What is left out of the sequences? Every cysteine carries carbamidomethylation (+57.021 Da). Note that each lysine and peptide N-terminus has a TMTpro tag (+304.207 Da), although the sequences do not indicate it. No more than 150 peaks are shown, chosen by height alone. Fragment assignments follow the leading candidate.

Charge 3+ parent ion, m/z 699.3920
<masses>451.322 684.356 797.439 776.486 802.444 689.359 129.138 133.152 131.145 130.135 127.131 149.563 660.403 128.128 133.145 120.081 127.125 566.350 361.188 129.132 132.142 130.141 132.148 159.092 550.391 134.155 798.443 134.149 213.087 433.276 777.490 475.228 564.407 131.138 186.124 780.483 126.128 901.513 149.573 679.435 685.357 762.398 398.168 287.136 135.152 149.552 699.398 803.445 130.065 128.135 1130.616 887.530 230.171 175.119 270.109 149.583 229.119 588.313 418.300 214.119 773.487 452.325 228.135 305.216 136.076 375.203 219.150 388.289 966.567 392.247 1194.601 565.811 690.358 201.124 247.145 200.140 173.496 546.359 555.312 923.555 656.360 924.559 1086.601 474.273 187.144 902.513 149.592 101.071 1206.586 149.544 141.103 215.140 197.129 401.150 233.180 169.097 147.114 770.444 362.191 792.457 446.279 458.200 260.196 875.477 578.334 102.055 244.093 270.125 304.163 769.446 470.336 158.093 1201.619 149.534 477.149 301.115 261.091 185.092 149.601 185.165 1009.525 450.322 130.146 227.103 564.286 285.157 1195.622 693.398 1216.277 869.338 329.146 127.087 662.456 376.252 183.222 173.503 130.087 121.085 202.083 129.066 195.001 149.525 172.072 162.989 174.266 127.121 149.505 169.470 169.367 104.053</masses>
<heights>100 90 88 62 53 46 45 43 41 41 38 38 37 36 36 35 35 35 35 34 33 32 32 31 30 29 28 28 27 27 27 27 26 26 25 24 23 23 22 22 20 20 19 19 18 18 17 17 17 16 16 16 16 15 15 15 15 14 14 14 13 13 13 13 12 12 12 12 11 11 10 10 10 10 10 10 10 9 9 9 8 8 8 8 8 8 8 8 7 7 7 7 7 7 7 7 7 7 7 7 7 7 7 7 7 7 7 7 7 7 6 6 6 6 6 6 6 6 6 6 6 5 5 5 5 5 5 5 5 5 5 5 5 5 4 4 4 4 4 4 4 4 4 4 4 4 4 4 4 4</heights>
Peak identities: Q immonium = 101.071, E immonium = 102.055, reporter = 126.128, reporter = 127.121, reporter = 127.125, reporter = 127.131, reporter = 128.128, reporter = 128.135, reporter = 129.132, reporter = 129.138, reporter = 130.135, reporter = 130.141, reporter = 130.146, reporter = 131.138, reporter = 131.145, reporter = 132.142, reporter = 132.148, reporter = 133.145, reporter = 133.152, reporter = 134.149, reporter = 134.155, reporter = 135.152, W immonium = 159.092, intact tag = 305.216, b1 = 433.276, y1 = 451.322, y1 isotope = 452.325, b2 = 546.359, y2 = 566.350, b3 = 660.403, y3 = 679.435, precursor-H2O+++ = 693.398, precursor+++ = 699.398, b4 = 773.487, y4 = 780.483, b5 = 887.530, y5 = 966.567, b7 = 1130.616
What it could be:
1. QLNLNNEWTLDK 99%
Modified residues: only the fixed ones; Formula: C81[13C]14H152N20[15N]4O28; Error: -0.8 ppm; Bonds covered: 10 of 11; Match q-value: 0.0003; From protein: Volume-regulated anion channel subunit LRRC8A (Lrrc8a, Q80WG5); Protein positions: 404-415; Taxon: Mus musculus

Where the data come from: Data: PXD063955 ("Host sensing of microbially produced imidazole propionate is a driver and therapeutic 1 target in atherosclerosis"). Organism of origin: Mus musculus. Protease for the digest: trypsin. Mass spectrometer: Orbitrap Fusion. Fragmentation method: HCD.